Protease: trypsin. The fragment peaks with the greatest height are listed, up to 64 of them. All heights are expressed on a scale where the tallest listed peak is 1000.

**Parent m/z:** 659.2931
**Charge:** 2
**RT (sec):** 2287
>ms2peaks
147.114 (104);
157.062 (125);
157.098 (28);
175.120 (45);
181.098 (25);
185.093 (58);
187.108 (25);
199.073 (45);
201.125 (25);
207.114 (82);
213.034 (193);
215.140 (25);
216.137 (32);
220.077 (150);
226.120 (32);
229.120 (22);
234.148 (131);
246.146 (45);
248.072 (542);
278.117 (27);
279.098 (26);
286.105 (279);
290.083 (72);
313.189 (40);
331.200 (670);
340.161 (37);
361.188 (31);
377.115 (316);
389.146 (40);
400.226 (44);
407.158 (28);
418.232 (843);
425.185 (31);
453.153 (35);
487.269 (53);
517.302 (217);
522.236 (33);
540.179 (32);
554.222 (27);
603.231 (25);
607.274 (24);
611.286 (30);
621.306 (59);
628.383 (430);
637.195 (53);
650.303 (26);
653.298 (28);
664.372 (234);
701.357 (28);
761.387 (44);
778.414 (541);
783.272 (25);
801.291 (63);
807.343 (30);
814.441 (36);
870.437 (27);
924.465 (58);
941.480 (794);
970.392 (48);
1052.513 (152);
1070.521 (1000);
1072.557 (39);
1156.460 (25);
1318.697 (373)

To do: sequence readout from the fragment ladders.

The precursor sits at m/z 659.2931 with charge 2+, so the neutral mass is 1316.572 Da.

y ladder (C-terminus first), start = water + proton (19.018):
y1 147.114: +128.096 = K
y2 234.148: +87.034 = S
y3 331.200: +97.052 = P
y4 418.232: +87.032 = S
y5 517.302: +99.070 = V
y6 664.372: +147.070 = F
y7 778.414: +114.042 = N
y8 941.480: +163.066 = Y
y9 1070.521: +129.041 = E
From the final y ion to the whole peptide (MH+): 247.06 = a gap (could be C(+57.02) + S, in either order)

Here is the b series, read from the N-terminus and starting from a proton (1.007):
b2 248.072: +247.065 = a gap (could be C(+57.02) + S, in either order)
b3 377.115: +129.043 = E
b4 540.179: +163.064 = Y
b6 801.291: +261.112 = a gap (could be F + N, in either order)

Partial sequence: [247.065 Da]EYNFVSPSK.

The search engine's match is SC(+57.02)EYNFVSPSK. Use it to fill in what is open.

Gap 247.065 -> SC(+57.02) (247.063)
The whole peptide comes to 1316.571 Da, against 1316.572 measured.

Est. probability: 0.99
Explained peaks:
y1: 147.114
internal SP-CO: 157.098
internal SP: 185.093
internal VS: 187.108
y2-H2O: 216.137
a2: 220.077
y2: 234.148
b2: 248.072
internal YN: 278.117
internal C(+57.02)E: 290.083
y3-H2O: 313.189
y3: 331.200
internal NFV: 361.188
b3: 377.115
internal EYN-H2O: 389.146
y4-H2O: 400.226
internal EYN: 407.158
y4: 418.232
internal YNF: 425.185
y5: 517.302
b4: 540.179
b5-NH3: 637.195
y6: 664.372
y7-NH3: 761.387
y7: 778.414
b6: 801.291
y8: 941.480
y9-H2O: 1052.513
y9: 1070.521